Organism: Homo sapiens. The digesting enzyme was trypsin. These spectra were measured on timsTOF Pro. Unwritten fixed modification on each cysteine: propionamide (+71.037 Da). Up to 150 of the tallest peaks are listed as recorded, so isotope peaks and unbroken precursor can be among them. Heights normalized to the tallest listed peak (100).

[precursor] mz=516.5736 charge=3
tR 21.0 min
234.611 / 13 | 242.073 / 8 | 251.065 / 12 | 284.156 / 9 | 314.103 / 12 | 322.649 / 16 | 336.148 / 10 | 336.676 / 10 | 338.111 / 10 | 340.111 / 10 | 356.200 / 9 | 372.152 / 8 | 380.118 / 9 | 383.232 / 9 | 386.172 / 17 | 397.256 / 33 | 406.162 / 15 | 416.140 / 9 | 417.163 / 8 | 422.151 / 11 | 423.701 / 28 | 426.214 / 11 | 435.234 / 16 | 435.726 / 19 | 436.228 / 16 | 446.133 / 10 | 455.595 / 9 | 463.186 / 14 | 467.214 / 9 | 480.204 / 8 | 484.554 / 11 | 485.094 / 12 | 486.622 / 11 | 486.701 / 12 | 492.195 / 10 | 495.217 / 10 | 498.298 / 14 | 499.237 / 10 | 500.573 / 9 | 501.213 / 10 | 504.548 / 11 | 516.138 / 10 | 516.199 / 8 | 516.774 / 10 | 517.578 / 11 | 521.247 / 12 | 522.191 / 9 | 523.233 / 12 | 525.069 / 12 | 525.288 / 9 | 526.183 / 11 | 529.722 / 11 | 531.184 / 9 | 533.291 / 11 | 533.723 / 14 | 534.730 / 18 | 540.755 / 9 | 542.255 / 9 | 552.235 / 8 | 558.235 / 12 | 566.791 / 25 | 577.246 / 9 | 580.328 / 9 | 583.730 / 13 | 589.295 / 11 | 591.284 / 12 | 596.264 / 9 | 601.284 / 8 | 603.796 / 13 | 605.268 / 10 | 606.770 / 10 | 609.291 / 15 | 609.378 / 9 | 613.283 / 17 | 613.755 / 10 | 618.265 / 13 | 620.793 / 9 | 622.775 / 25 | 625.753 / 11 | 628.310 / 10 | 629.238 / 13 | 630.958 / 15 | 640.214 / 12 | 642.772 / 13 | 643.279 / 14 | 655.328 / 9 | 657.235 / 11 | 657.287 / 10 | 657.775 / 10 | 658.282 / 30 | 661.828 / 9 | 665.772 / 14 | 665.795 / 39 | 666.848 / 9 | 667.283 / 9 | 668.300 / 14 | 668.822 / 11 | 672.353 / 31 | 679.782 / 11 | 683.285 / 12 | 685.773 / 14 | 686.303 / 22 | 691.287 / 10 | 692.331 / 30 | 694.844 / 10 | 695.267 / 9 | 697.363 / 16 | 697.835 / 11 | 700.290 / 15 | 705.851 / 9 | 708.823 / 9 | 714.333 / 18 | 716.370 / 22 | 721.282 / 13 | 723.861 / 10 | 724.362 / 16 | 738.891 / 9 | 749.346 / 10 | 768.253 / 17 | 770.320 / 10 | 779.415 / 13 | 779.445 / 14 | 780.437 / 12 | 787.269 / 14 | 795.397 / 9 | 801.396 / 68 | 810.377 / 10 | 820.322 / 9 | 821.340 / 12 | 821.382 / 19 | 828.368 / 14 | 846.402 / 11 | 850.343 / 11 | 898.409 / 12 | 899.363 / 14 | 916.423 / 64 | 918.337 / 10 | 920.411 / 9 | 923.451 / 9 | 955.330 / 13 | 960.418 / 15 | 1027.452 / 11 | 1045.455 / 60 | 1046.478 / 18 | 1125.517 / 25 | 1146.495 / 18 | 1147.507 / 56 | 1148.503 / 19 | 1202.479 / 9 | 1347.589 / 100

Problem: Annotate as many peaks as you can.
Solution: y(3)+ (397.256); y(4)+ (498.298); y(5)+ (672.353); y(5)++ (336.676); y(6)+ (801.396); y(7)+ (916.423); y(8)+ (1045.455); y(8)++ (523.233); y(9)+ (1146.495); y(11)+ (1347.589); y(5)-NH3+ (655.328); y(7)-H2O+ (898.409); y(8)-H2O+ (1027.452); y(11)-NH3++ (665.772)

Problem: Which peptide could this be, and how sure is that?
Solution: SLSNTEDECTHLK (confidence 99%)

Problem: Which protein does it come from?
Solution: Sarcolemmal membrane-associated protein (SLMAP, Q14BN4), residues 278 to 290.

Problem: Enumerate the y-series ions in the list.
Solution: y3, y4, y5, y6, y7, y8, y9 and y11.

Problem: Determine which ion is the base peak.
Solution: The ion y(11)+ gives the peak at m/z 1347.589; it corresponds to the last 11 residues (SNTEDECTHLK), charge 1+.

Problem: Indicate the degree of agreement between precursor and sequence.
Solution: Calculation gives m/z 516.5717, hence an error of +3.6 ppm.